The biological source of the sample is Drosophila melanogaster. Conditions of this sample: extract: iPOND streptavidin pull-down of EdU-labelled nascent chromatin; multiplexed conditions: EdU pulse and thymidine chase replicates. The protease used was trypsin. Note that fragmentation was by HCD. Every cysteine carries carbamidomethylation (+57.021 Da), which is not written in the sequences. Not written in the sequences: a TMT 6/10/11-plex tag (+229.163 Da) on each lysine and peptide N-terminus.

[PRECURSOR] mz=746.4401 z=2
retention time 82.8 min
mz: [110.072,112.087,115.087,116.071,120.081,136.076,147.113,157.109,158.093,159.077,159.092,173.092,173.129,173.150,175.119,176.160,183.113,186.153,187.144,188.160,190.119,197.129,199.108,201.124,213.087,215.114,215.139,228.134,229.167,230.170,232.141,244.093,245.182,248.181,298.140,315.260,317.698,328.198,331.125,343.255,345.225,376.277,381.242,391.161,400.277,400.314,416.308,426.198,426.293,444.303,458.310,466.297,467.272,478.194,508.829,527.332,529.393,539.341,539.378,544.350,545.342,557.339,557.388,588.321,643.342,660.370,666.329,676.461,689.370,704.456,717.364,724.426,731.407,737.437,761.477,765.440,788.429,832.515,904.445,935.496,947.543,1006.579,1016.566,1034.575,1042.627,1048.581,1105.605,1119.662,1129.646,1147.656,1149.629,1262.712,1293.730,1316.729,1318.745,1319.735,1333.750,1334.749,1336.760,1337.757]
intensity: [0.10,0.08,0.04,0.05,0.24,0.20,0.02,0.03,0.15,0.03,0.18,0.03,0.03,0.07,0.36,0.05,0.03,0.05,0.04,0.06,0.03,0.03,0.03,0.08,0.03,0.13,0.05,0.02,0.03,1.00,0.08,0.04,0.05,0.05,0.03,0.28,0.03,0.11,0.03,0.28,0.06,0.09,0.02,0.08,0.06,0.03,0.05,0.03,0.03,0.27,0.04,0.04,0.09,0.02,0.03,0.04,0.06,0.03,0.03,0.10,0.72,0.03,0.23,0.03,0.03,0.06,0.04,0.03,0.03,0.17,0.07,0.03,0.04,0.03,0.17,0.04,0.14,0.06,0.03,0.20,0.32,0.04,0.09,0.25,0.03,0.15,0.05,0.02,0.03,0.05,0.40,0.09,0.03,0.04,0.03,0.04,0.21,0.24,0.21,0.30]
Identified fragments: 175.119 y1; 232.141 y2; 345.225 y3; 458.310 y4; 545.342 y5; 660.370 y6; 731.407 y7; 788.429 y8; 935.496 y9; 1048.581 y10; 1149.629 y11; 343.255 b1; 444.303 b2; 557.388 b3; 704.456 b4; 761.477 b5; 832.515 b6; 947.543 b7; 1034.575 b8; 1147.656 b9; 157.109 y1-H2O; 158.093 y1-NH3; 215.114 y2-NH3; 328.198 y3-NH3; 527.332 y5-H2O; 643.342 y6-NH3; 426.293 b2-H2O; 539.378 b3-H2O; 1016.566 b8-H2O; 1129.646 b9-H2O; 315.260 a1; 416.308 a2; 529.393 a3; 676.461 a4; 1006.579 a8; 1119.662 a9; 737.437 prec-H2O^2+; 173.129 int. SI-CO; 183.113 int. SI-H2O; 187.144 int. TL-CO; 197.129 int. TL-H2O; 201.124 int. SI; 215.139 int. TL; 244.093 int. GAD; 331.125 int. GADS; 391.161 int. FGAD; 112.087 imm(R-NH3); 120.081 imm(F); 230.170 intact tag
Hits: {"ITLFGADSIIGR": "99%"}
PTMs: only the fixed ones | Calculated monoisotopic mass: 1490.8660 Da | Error: -0.2 ppm | Matched intensity: 68% | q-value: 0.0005 | Protein: Superoxide dismutase [Cu-Zn] (Sod1, P61851) | Residues: 103-114 | Protein's organism: Drosophila melanogaster | Neutral mass: 1490.866 Da